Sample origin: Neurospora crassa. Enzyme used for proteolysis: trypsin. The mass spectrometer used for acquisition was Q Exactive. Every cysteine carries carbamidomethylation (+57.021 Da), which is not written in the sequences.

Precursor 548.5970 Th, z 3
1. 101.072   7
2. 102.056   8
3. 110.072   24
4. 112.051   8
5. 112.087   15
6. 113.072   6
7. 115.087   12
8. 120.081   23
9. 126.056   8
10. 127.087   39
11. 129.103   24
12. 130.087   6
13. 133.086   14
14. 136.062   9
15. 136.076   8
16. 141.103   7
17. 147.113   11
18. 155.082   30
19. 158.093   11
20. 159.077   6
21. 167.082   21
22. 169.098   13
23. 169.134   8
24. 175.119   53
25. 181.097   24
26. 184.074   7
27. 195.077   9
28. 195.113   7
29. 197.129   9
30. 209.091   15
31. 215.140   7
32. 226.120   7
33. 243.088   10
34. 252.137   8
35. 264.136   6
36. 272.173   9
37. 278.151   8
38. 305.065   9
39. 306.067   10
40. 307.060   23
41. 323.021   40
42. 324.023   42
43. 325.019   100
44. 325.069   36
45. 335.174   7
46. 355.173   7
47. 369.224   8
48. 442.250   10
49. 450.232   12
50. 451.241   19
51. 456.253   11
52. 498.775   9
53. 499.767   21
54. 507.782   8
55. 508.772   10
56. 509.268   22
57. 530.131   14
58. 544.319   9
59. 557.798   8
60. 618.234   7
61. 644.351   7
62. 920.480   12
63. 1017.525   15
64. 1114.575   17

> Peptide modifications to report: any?
Yes, it is modified: phosphorylation on T4.

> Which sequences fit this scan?
GPPT(+79.97)PPPPVMHSPPR
Confidence: very high
Next best: none found

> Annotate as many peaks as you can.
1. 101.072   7 none
2. 102.056   8 none
3. 110.072   24 immonium H
4. 112.051   8 none
5. 112.087   15 immonium R-17
6. 113.072   6 none
7. 115.087   12 none
8. 120.081   23 none
9. 126.056   8 none
10. 127.087   39 a2
11. 129.103   24 none
12. 130.087   6 none
13. 133.086   14 none
14. 136.062   9 none
15. 136.076   8 none
16. 141.103   7 none
17. 147.113   11 none
18. 155.082   30 b2
19. 158.093   11 y1-17
20. 159.077   6 none
21. 167.082   21 none
22. 169.098   13 none
23. 169.134   8 none
24. 175.119   53 y1
25. 181.097   24 none
26. 184.074   7 none
27. 195.077   9 none
28. 195.113   7 none
29. 197.129   9 none
30. 209.091   15 none
31. 215.140   7 none
32. 226.120   7 none
33. 243.088   10 none
34. 252.137   8 b3
35. 264.136   6 none
36. 272.173   9 y2
37. 278.151   8 none
38. 305.065   9 none
39. 306.067   10 none
40. 307.060   23 none
41. 323.021   40 none
42. 324.023   42 none
43. 325.019   100 none
44. 325.069   36 none
45. 335.174   7 b4-98
46. 355.173   7 none
47. 369.224   8 y3
48. 442.250   10 none
49. 450.232   12 none
50. 451.241   19 none
51. 456.253   11 y4
52. 498.775   9 none
53. 499.767   21 none
54. 507.782   8 none
55. 508.772   10 none
56. 509.268   22 y9^2
57. 530.131   14 none
58. 544.319   9 none
59. 557.798   8 y10^2
60. 618.234   7 none
61. 644.351   7 none
62. 920.480   12 y8
63. 1017.525   15 y9
64. 1114.575   17 y10

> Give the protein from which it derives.
Pre-mRNA-processing protein 45 (NCU03799, Q1K7H1), residues 230 to 244.